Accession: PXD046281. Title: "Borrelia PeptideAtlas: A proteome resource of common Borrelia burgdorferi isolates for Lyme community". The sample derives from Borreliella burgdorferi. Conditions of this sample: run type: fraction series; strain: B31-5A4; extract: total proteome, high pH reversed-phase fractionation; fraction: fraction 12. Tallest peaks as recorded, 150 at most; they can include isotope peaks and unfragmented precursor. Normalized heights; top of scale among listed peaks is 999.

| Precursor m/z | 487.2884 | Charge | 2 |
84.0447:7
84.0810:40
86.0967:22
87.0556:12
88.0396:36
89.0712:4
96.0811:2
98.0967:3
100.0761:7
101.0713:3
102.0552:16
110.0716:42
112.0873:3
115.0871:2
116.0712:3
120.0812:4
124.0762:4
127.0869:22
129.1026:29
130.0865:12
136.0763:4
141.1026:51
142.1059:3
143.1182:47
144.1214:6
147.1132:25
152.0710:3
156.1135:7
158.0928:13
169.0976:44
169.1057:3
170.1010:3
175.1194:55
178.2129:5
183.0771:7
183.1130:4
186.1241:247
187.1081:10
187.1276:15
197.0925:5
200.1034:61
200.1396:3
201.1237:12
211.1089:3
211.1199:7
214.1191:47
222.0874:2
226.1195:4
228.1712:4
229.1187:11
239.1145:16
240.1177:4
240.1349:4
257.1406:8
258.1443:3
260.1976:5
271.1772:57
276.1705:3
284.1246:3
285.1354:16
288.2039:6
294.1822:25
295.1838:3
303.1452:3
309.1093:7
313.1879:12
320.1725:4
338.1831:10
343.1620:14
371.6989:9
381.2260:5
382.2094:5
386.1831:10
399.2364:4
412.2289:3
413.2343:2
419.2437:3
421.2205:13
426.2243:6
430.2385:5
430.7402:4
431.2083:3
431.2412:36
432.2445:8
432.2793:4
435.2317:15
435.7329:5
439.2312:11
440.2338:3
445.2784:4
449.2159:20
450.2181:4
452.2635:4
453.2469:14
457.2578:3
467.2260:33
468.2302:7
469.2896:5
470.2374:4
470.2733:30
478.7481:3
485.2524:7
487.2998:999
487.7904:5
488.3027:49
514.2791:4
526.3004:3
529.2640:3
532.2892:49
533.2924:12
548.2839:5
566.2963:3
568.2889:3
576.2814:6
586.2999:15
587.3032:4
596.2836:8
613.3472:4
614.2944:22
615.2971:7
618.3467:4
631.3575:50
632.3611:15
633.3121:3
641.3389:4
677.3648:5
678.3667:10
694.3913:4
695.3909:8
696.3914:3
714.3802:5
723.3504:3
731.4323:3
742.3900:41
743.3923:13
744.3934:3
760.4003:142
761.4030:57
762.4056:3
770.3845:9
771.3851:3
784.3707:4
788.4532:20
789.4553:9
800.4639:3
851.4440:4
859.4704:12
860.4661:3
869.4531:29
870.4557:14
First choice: KGLN[Deamidated]LNVSK
Assignment confidence: uncertain
Close rivals: KGLNLN[Deamidated]VSK (uncertain)
The doubt is over which residue is modified.
Neutral mass: 972.562 Da
Fragment assignments for the first candidate: 147.11 is y1 | 788.45 is y7 | 186.12 is b2 | 129.10 is y1-H2O | 130.09 is y1-NH3 | 169.10 is b2-NH3 | 343.16 is internal N[Deamidated]LN | 84.08 is immonium K-NH3 | 86.10 is immonium L/I | 87.06 is immonium N | 170.10 is b2-NH3 M+1 | 187.13 is b2 M+1 | 789.46 is y7 M+1